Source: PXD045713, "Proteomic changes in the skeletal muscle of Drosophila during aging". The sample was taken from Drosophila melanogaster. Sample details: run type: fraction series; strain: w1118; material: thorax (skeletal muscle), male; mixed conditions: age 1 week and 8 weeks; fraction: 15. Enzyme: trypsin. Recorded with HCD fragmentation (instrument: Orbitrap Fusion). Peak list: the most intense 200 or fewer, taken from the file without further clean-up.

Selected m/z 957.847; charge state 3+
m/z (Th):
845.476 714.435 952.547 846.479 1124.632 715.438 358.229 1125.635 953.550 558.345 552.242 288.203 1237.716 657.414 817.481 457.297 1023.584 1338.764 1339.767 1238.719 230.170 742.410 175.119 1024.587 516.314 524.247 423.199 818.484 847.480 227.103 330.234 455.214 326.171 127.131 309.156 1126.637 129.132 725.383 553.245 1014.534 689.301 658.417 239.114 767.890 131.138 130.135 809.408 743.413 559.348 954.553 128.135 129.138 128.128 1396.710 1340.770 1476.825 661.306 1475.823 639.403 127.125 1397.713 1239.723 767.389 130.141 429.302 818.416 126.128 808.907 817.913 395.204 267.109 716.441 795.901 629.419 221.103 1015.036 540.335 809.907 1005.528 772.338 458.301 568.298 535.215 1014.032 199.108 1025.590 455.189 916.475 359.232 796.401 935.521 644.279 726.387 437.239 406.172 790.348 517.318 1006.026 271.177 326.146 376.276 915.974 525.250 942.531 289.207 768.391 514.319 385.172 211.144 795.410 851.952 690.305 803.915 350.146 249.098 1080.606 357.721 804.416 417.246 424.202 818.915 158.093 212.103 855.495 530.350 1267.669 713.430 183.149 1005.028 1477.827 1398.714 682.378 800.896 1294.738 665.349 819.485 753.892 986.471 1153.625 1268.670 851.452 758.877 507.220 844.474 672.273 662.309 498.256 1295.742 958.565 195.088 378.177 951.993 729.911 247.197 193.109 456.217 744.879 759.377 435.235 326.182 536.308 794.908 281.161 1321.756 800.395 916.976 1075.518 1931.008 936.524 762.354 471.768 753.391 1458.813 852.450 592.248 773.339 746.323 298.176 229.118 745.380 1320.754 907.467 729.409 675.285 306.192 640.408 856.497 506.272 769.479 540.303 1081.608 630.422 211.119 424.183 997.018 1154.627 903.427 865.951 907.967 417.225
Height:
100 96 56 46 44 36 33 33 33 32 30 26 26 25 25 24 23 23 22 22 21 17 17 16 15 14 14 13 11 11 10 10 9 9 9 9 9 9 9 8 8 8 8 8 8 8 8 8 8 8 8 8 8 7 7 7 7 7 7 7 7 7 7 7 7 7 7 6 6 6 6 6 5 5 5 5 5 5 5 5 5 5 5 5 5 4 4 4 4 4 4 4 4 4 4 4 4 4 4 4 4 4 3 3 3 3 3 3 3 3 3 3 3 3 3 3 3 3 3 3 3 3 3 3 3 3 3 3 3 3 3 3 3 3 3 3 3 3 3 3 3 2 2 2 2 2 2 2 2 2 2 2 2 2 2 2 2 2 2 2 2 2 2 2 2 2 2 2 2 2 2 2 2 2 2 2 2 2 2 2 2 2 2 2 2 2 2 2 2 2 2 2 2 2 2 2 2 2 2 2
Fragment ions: 175.119 y1, 288.203 y2, 417.246 y3, 516.314 y4, 742.410 y6, 855.495 y7, 952.547 y8, 1023.584 y9, 1124.632 y10, 1237.716 y11, 1338.764 y12, 1475.823 y13, 1014.032 y18^2, 358.229 b1, 457.297 b2, 558.345 b3, 657.414 b4, 714.435 b5, 845.476 b6, 942.531 b7, 1153.625 b9, 1267.669 b10, 1396.710 b11, 767.389 b12^2, 817.913 b13^2, 158.093 y1-NH3, 271.177 y2-NH3, 725.383 y6-NH3, 935.521 y8-NH3, 1320.754 y12-H2O, 729.409 y13-H2O^2, 851.452 y15-NH3^2, 1005.028 y18-H2O^2, 1005.528 y18-NH3^2, 540.335 b3-H2O, 639.403 b4-H2O, 758.877 b12-NH3^2, 808.907 b13-H2O^2, 915.974 b15-H2O^2, 951.993 b16-NH3^2, 330.234 a1, 429.302 a2, 530.350 a3, 629.419 a4, 817.481 a6, 1125.635 a9, 183.149 internal PL-CO, 199.108 internal PE-CO, 211.119 internal HT-CO, 211.144 internal PL, 212.103 internal PN, 221.103 internal HT-H2O, 227.103 internal PE, 229.118 internal EV, 239.114 internal HT, 249.098 internal EH-H2O, 267.109 internal EH, 309.156 internal PPN, 326.146 internal PNN, 326.171 internal PEV, 423.199 internal PPNN, 437.239 internal PLPE, 455.189 internal PNNE, 455.214 internal PEVE, 536.308 internal PLPEV, 552.242 internal PPNNE, 568.298 internal PEVEL, 592.248 internal PNNEH, 665.349 internal PLPEVE, 689.301 internal PPNNEH, 230.170 whole tag, 126.128 reporter ion, 127.125 reporter ion, 127.131 reporter ion, 128.128 reporter ion, 128.135 reporter ion, 129.132 reporter ion, 129.138 reporter ion, 130.135 reporter ion, 130.141 reporter ion, 131.138 reporter ion, 289.207 y2 iso1, 359.232 b1 iso1, 424.202 internal PPNN iso1, 456.217 internal PEVE iso1, 458.301 b2 iso1, 517.318 y4 iso1, 553.245 internal PPNNE iso1, 559.348 b3 iso1, 630.422 a4 iso1, 640.408 b4-H2O iso1, 658.417 b4 iso1, 690.305 internal PPNNEH iso1, 715.438 b5 iso1, 716.441 b5 iso2, 726.387 y6-NH3 iso1, 729.911 y13-H2O^2 iso1, 743.413 y6 iso1, 759.377 b12-NH3^2 iso1, 767.890 b12^2 iso1, 768.391 b12^2 iso2, 809.408 b13-H2O^2 iso1, 809.907 b13-H2O^2 iso2, 818.416 b13^2 iso1, 818.484 a6 iso1, 818.915 b13^2 iso2, 819.485 a6 iso2, 846.479 b6 iso1, 847.480 b6 iso2, 851.952 y15-NH3^2 iso1, 852.450 y15-NH3^2 iso2, 856.497 y7 iso1, 916.475 b15-H2O^2 iso1, 916.976 b15-H2O^2 iso2, 936.524 y8-NH3 iso1, 953.550 y8 iso1, 954.553 y8 iso2, 1006.026 y18-NH3^2 iso1, 1014.534 y18^2 iso1, 1015.036 y18^2 iso2, 1024.587 y9 iso1, 1025.590 y9 iso2, 1126.637 a9 iso1, 1154.627 b9 iso1, 1238.719 y11 iso1, 1239.723 y11 iso2, 1268.670 b10 iso1, 1321.756 y12-H2O iso1, 1339.767 y12 iso1, 1340.770 y12 iso2, 1397.713 b11 iso1, 1398.714 b11 iso2, 1476.825 y13 iso1, 1477.827 y13 iso2
Rank 1: [+229.1629]-QVTVGMPPNNEHTITAPLPEVELR (confident)
Formula: C123[13C]4H208N33[15N]O39S | Calculated mass: 2870.5163 Da | Bonds covered: 21 of 23 | Precursor neutral mass: 2870.519 Da